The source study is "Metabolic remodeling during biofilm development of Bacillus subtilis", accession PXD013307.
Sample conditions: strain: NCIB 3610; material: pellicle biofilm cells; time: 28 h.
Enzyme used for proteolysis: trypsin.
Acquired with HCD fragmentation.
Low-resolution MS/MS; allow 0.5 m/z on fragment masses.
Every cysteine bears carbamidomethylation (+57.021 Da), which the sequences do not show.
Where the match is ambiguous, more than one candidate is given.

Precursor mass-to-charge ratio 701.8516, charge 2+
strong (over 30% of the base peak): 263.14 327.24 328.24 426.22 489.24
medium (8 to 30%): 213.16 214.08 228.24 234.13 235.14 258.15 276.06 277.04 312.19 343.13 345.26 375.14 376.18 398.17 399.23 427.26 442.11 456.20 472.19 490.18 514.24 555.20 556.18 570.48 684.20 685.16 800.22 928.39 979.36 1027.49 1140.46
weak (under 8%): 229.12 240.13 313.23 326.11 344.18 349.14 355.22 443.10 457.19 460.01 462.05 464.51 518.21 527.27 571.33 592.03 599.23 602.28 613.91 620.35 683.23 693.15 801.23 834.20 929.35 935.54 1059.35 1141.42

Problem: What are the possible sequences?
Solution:
#1 YVIVKDDEEHR [99%]

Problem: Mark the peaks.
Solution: 235.14 a2 | 263.14 b2 | 312.19 y2 | 343.13 y5^2+ | 376.18 b3 | 514.24 y8^2+ | 620.35 y10^2+ | 685.16 y5 | 800.22 y6 | 801.23 y6 M+1 | 928.39 y7 | 929.35 y7 M+1 | 1027.49 y8 | 1140.46 y9 | 1141.42 y9 M+1